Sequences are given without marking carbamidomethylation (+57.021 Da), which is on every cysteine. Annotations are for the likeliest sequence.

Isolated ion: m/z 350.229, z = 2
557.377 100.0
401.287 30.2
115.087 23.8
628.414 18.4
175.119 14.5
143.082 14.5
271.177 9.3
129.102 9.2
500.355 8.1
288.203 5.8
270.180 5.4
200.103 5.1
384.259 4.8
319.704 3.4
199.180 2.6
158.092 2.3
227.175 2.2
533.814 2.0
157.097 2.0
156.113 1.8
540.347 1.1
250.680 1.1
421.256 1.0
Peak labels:
175.119	y(1)
288.203	y(2)
401.287	y(3)
500.355	y(4)
250.680	y(4)++
557.377	y(5)
628.414	y(6)
143.082	b(2)
200.103	b(3)
158.092	y(1)-NH3
271.177	y(2)-NH3
384.259	y(3)-NH3
540.347	y(5)-NH3
115.087	a(2)
129.102	int. GV-CO
157.097	int. GV
199.180	int. LL-CO
227.175	int. LL
270.180	int. GVL
Rank 1: AAGVLLR
ID confidence: very strong
Other contenders: none found
Mods: none; Formula: C31H58N10O8; Theoretical neutral mass: 698.4439 Da; Explained intensity: 97%; Observed mass: 698.443 Da

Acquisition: Sample species: Homo sapiens. The protease here was trypsin. The technique used to fragment the peptides was HCD.